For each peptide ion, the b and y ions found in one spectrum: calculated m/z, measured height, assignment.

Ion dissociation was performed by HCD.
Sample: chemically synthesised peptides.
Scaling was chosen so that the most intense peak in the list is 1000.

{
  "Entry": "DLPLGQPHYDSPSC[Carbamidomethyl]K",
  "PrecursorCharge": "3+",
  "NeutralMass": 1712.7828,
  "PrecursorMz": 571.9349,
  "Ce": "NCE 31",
  "m_z": [147.113, 229.118, 307.143, 326.171, 394.175, 439.255, 491.228, 497.208, 545.735, 578.260, 609.764, 638.275, 693.287, 694.817, 721.388, 743.343, 784.346, 856.351, 993.409, 1090.462, 1275.542],
  "abundance": [1000, 576, 122, 18, 166, 89, 179, 193, 607, 168, 44, 293, 372, 463, 30, 307, 43, 207, 34, 432, 18],
  "assignment": ["y_1", "b_2", "y_2", "b_3", "y_3", "b_4", "y_4", "y_8++", "y_9++", "y_5", "y_10++", "y_11++", "y_6", "y_12++", "b_7", "y_13++", "b_14++", "y_7", "y_8", "y_9", "y_11"]
}

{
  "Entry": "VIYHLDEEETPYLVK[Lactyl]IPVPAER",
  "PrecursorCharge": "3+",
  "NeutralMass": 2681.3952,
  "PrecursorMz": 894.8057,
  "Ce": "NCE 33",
  "m_z": [175.119, 213.160, 304.162, 472.251, 513.282, 626.366, 668.373, 745.346, 781.457, 870.436, 981.573, 999.478, 1080.641, 1128.521, 1229.568, 1489.685, 1602.769, 1701.837],
  "abundance": [237, 28, 27, 204, 42, 52, 1000, 36, 287, 76, 305, 71, 162, 166, 292, 74, 46, 54],
  "assignment": ["y_1", "b_2", "y_2", "y_4", "b_4", "b_5", "y_6", "b_12++", "y_7", "b_7", "y_8", "b_8", "y_9", "b_9", "b_10", "b_12", "b_13", "b_14"]
}

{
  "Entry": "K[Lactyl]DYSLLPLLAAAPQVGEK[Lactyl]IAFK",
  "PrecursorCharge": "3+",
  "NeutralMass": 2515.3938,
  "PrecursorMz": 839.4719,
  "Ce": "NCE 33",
  "m_z": [147.113, 183.113, 294.181, 316.150, 365.218, 445.237, 478.302, 479.214, 501.779, 558.321, 566.246, 593.840, 594.835, 678.419, 679.330, 792.414, 807.461, 864.483, 889.467, 963.551, 1002.551, 1091.609, 1115.635, 1188.662, 1259.699, 1330.737],
  "abundance": [168, 34, 114, 126, 139, 289, 79, 74, 239, 400, 41, 123, 330, 89, 103, 552, 32, 343, 163, 260, 531, 46, 60, 1000, 137, 96],
  "assignment": ["y_1", "y_3++", "y_2", "b_2", "y_3", "b_7++", "y_4", "b_3", "b_8++", "b_9++", "b_4", "b_10++", "y_10++", "y_5", "b_5", "b_6", "y_6", "y_7", "b_7", "y_8", "b_8", "y_9", "b_9", "y_10", "y_11", "y_12"]
}